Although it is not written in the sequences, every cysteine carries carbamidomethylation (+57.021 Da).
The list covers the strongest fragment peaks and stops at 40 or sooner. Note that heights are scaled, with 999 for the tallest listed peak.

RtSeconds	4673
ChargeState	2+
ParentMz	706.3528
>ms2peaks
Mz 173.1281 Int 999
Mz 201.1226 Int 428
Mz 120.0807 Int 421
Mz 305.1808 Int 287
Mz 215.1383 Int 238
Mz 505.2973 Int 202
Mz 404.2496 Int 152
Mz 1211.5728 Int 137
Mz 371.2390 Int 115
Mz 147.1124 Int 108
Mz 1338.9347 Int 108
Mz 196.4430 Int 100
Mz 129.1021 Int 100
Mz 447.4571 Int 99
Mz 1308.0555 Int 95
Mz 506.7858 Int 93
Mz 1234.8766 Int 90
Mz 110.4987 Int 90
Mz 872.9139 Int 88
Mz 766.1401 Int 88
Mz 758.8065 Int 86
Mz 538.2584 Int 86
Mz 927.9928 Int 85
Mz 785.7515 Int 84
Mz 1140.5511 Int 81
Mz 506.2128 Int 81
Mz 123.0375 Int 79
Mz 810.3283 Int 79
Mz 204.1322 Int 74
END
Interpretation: SLADEDYLTVTGK - firm
Modified residues: none; Calculated monoisotopic mass: 1410.6878 Da; Share of listed intensity explained: 57%; Protein match: DNA replication licensing factor MCM4 (MCM4, A0A671UPR7); Protein positions: 855-867; Organism: Sparus aurata; Precursor neutral mass: 1410.691 Da; Stretches of unproven order: S1-L2, A3-L8
Explained peaks: 147.1124: y1; 204.1322: y2; 305.1808: y3; 404.2496: y4; 505.2973: y5; 1211.5728: y11; 201.1226: b2; 129.1021: y1-H2O; 173.1281: a2; 215.1383: int(LT)

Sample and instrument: The sample was prepared from Sparus aurata. Digestion protease: trypsin. The mass spectrometer was Q Exactive.